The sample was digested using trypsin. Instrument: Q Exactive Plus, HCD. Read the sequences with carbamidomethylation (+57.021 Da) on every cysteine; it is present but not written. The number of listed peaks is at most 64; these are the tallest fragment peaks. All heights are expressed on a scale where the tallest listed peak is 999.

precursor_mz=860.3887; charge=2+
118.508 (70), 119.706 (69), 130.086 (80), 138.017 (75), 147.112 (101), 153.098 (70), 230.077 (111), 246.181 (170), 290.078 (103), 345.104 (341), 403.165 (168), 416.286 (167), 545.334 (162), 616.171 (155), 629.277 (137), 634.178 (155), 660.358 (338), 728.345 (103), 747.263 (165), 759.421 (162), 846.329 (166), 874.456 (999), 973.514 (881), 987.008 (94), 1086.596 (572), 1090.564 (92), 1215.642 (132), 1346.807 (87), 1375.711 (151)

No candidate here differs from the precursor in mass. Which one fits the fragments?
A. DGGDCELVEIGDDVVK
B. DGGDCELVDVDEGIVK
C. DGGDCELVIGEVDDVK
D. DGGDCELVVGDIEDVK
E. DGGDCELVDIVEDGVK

B
Matched b and y ions stand at 11 for A, 15 for B, 11 for C, 11 for D and 12 for E.

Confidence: 99%
Fragment matches: 130.086 (y1-NH3); 147.112 (y1); 230.077 (b3); 246.181 (y2); 290.078 (internal-CE); 345.104 (b4); 403.165 (internal-CEL); 416.286 (y4); 545.334 (y5); 616.171 (b6-H2O); 634.178 (b6); 660.358 (y6); 747.263 (b7); 759.421 (y7); 846.329 (b8); 874.456 (y8); 973.514 (y9); 1086.596 (y10); 1215.642 (y11)